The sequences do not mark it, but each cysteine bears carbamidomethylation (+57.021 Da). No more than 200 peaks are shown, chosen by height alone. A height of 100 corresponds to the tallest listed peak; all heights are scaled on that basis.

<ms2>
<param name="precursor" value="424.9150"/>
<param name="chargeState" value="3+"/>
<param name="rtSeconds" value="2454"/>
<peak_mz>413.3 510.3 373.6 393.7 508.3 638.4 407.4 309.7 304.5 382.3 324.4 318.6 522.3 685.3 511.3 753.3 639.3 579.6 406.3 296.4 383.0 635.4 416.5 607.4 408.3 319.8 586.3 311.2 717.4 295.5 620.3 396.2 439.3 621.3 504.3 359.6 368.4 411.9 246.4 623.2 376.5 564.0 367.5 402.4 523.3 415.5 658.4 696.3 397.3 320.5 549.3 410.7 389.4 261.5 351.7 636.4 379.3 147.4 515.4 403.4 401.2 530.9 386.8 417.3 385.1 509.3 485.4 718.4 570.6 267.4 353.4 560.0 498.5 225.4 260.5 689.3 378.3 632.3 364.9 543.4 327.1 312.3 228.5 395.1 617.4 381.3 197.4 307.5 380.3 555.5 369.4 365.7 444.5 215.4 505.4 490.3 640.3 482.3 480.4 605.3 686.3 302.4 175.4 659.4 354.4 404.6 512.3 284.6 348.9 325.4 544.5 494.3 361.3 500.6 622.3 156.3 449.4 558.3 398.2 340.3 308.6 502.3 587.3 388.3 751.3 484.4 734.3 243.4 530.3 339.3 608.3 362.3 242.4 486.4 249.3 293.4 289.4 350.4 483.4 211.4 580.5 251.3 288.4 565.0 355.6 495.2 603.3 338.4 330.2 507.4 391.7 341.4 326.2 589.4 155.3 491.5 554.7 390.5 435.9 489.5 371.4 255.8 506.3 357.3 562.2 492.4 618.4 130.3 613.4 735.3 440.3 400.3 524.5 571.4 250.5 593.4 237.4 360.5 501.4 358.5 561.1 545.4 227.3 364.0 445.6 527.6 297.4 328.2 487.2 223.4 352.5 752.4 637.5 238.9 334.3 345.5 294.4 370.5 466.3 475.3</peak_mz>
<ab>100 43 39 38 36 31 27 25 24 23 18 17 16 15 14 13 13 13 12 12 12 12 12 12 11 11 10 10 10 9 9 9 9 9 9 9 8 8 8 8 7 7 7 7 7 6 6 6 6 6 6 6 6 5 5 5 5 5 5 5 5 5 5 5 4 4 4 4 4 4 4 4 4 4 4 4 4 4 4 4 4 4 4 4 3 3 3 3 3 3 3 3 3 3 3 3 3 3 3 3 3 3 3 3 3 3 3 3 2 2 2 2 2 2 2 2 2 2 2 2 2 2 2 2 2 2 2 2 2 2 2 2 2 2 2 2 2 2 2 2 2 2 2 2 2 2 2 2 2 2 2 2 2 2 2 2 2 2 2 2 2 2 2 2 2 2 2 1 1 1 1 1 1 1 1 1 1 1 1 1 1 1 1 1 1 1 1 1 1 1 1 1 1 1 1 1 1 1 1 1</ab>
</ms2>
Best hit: VHLATLQSYLK (confidence 0.95)
Modified residues: none | Chemical formula: C59H97N15O16 | Calculated monoisotopic mass: 1271.7238 Da | Intensity explained: 18% | Neutral mass: 1271.723 Da | Stretches of unproven order: V1-T5, S8-K11
Interpreted peaks: y(4) at 510.3; y(5) at 638.4; y(5)++ at 319.8; b(5) at 522.3; b(6) at 635.4; b(6)++ at 318.6; b(7)++ at 382.3; y(3)-NH3 at 406.3; b(5)-H2O at 504.3; b(5)-H2O iso1 at 505.4; y(4) iso1 at 511.3; b(5) iso1 at 523.3; b(6) iso1 at 636.4; y(5) iso1 at 639.3

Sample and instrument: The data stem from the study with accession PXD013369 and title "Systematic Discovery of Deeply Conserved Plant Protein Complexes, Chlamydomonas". The material is from Chlamydomonas reinhardtii. Recorded for this sample: run type: fraction series; material: whole cells; fraction: 50. Digestion was done with trypsin. Dissociation method: CID. Fragment masses are of low resolution, good to about 0.5 m/z.